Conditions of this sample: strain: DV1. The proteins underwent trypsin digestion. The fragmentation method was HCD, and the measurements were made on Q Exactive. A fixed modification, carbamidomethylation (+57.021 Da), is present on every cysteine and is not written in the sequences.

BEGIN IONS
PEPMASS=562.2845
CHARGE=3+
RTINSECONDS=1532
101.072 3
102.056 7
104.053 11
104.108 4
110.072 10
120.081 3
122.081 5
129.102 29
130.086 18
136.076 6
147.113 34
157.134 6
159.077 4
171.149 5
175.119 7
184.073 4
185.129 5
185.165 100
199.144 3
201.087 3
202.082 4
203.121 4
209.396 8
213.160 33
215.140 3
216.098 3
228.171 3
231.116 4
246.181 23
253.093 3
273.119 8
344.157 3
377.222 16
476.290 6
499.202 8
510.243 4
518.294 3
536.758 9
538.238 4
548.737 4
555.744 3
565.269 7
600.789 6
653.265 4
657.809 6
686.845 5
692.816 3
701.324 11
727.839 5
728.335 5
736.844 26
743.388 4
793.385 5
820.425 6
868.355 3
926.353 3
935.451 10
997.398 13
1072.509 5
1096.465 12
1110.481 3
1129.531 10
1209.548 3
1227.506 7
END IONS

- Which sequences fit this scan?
  VLASNAGHDSQEVMVK
Confidence: 99%

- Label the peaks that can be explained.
  101.072 -> immonium Q | 102.056 -> immonium E | 104.053 -> immonium M | 110.072 -> immonium H | 129.102 -> y1-18 | 130.086 -> y1-17 | 147.113 -> y1 | 157.134 -> LA-28 internal | 159.077 -> AS internal | 184.073 -> SN-18 internal | 185.129 -> LA internal | 185.165 -> a2 | 202.082 -> SN internal | 203.121 -> VM-28 internal | 213.160 -> b2 | 216.098 -> SQ internal | 228.171 -> y2-18 | 231.116 -> VM internal | 246.181 -> y2 | 253.093 -> HD internal | 273.119 -> ASN internal | 344.157 -> ASNA internal | 377.222 -> y3 | 476.290 -> y4 | 536.758 -> y9^2+ | 565.269 -> y10^2+ | 600.789 -> y11^2+ | 657.809 -> y12^2+ | 692.816 -> y13-17^2+ | 701.324 -> y13^2+ | 727.839 -> y14-18^2+ | 728.335 -> y14-17^2+ | 736.844 -> y14^2+ | 793.385 -> y15^2+ | 820.425 -> y7 | 935.451 -> y8 | 1072.509 -> y9 | 1129.531 -> y10 | 1209.548 -> b12

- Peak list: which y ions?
  y1, y2, y3, y4, y7, y8, y9, y10, y11, y12, y13, y14 and y15.

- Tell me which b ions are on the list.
  b2 and b12.

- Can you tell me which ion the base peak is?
  Assignment for m/z 185.165: a2, i.e. the first 2 residues (VL), charge 1+, minus CO.